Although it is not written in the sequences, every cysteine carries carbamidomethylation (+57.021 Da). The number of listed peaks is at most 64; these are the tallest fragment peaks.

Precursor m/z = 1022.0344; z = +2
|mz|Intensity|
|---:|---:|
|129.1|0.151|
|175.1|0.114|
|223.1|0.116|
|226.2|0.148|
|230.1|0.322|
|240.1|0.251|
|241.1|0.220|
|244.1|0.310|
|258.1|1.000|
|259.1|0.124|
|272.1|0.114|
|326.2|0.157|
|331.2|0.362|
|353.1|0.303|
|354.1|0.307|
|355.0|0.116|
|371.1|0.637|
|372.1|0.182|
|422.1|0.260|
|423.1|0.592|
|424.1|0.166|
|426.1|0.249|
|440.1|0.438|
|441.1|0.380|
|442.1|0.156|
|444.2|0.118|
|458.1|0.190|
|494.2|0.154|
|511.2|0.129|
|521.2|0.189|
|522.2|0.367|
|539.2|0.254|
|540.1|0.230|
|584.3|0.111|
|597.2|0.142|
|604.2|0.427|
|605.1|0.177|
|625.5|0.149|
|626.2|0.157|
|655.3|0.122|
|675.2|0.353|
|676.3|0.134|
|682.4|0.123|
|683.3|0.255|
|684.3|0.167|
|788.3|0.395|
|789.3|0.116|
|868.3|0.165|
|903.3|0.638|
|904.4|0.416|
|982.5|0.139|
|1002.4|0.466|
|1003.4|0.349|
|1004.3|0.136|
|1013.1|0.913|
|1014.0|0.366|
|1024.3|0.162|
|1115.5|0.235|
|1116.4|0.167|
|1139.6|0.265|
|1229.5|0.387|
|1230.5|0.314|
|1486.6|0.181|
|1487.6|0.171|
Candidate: QEISVGSINLVDLAGSESPK
Probability: 99%
PTMs: none; Formula: C87H147N23O33; Calculated mass: 2042.0532 Da; Intensity explained: 64%; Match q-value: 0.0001; Taxon: Drosophila melanogaster; Order not fixed by the main ion series: Q1-E2, G6-I8, G15-E17, P19-K20
Fragment annotation: y1-H2O at 129.1, a2 at 230.1, b2-H2O at 240.1, y2 at 244.1, b2 at 258.1, y3 at 331.2, b3-H2O at 353.1, b3-NH3 at 354.1, b3 at 371.1, b3 iso1 at 372.1, b4-H2O at 440.1, b4 at 458.1, b5-H2O at 539.2, b6-NH3 at 597.2, y6 at 604.2, y6 iso1 at 605.1, y7 at 675.2, y7 iso1 at 676.3, b7-H2O at 683.3, y8 at 788.3, y8 iso1 at 789.3, y9 at 903.3, y9 iso1 at 904.4, y10 at 1002.4, y10 iso1 at 1003.4, prec-H2O++ at 1013.1, y11 at 1115.5, y11 iso1 at 1116.4, y12 at 1229.5, y12 iso1 at 1230.5, y15 at 1486.6, y15 iso1 at 1487.6

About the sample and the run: Organisms in this study: Drosophila melanogaster and Homo sapiens. Recorded for this sample: strain: S2. Proteins were subjected to digestion with trypsin. Data were collected on Orbitrap Fusion. Low-resolution MS/MS; allow 0.5 m/z on fragment masses.